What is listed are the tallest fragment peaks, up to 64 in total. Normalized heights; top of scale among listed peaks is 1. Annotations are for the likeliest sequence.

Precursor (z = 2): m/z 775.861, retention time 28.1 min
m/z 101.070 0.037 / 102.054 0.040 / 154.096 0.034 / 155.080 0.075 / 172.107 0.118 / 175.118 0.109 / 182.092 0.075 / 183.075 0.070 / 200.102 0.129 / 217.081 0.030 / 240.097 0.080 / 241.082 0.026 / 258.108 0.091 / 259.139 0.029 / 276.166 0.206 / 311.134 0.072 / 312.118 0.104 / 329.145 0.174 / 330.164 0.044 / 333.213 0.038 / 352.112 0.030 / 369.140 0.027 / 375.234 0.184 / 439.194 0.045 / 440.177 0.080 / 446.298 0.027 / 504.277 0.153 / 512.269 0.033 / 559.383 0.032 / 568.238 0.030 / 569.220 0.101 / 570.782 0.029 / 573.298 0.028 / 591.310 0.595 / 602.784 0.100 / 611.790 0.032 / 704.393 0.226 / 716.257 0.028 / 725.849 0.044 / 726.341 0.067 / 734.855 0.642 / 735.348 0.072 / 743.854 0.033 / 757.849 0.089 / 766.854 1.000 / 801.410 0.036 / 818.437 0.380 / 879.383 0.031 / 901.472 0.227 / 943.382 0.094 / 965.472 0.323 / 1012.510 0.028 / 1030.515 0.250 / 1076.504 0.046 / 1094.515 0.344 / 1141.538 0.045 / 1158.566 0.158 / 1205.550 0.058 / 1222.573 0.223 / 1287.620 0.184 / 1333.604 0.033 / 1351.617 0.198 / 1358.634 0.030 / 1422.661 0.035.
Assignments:
  175.12 y1 +R
  276.17 y2 +T
  375.23 y3 +V
  504.28 y4 +E
  591.31 y5 +S
  704.39 y6 +L
  818.44 y7 +N
  965.47 y8 +M[Oxidation]
  1094.52 y9 +E
  1222.57 y10 +Q
  611.79 y10²⁺
  1351.62 y11 +E
  1422.66 y12 +A
  200.10 b2 +QA
  329.15 b3 +E
  259.14 y2-NH3
  573.30 y5-H2O
  801.41 y7-NH3
  901.47 y8-CH4SO
  1030.52 y9-CH4SO
  1076.50 y9-H2O
  1205.55 y10-NH3
  602.78 y10-H2O²⁺
  1287.62 y11-CH4SO
  1333.60 y11-H2O
  182.09 b2-H2O
  183.08 b2-NH3
  311.13 b3-H2O
  312.12 b3-NH3
  439.19 b4-H2O
  440.18 b4-NH3
  568.24 b5-H2O
  569.22 b5-NH3
  716.26 b6-NH3
  943.38 b8-NH3
  101.07 a1
  172.11 a2
  766.85 parent-H2O²⁺
  217.08 int. SE
  240.10 int. EQ-H2O
  258.11 int. EQ
  330.16 int. LSE
  102.05 imm. E
Match: QAEQEM[Oxidation]NLSEVTR [near certain]
Mods: oxidation on M6; Elemental formula: C61H103N19O26S; Calculated mass: 1549.7042 Da; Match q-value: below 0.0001; Protein match: Ankyrin repeat-containing protein (TGME49_216680, S8EQB0); Taxon: Toxoplasma gondii; Observed mass: 1549.707 Da; Order taken from the database: none

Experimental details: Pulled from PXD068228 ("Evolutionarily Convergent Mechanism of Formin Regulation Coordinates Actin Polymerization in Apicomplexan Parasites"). The sample originates from Toxoplasma gondii ME49. The sample: strain: ME49; extract: in-gel tryptic digest. The peptides result from digestion with trypsin. Acquired on Orbitrap Eclipse.